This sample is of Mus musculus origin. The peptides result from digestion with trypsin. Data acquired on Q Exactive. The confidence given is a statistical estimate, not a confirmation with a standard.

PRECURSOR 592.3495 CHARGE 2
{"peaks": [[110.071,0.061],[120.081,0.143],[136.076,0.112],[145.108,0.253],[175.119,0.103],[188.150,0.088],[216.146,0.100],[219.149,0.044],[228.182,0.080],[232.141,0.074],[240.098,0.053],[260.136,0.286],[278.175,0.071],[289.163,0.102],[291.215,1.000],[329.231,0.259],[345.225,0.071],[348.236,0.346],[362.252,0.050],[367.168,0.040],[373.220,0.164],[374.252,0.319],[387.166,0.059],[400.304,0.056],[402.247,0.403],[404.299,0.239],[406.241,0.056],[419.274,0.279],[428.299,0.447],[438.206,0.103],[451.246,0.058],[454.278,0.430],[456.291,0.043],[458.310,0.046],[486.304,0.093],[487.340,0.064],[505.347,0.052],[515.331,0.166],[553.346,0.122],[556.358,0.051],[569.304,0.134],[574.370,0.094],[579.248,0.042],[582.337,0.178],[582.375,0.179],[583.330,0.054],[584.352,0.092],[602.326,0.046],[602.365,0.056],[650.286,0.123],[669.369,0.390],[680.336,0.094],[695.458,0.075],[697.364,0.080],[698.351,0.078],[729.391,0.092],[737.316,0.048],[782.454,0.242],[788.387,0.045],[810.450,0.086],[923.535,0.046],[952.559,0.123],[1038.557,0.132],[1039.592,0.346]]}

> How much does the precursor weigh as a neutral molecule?
1182.684 Da; that is (m/z − 1.00728) times 2.

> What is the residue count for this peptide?
9 amino acid residues.

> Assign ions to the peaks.
291.215 y1+
348.236 y2+
419.274 y3+
582.337 y4+
669.369 y5+
782.454 y6+
952.559 y8+
232.141 b1+
289.163 b2+
402.247 b3+
515.331 b4+
602.365 b5+
584.352 b5-H2O+
374.252 a3+
487.340 a4+
574.370 a5+
136.076 imm. Y
145.108 whole tag

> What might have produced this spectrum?
[iTRAQ4plex]-SGLLSYAGK[iTRAQ4plex] (near certain)

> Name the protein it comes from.
NADH-cytochrome b5 reductase 1 (Cyb5r1, Q9DB73), residues 150 to 158.

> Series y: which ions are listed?
y1, y2, y3, y4, y5, y6 and y8.

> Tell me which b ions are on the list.
b1, b2, b3, b4 and b5.

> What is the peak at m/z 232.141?
That's b1+ at m/z 232.141, in other words the first residue (S), charge 1+.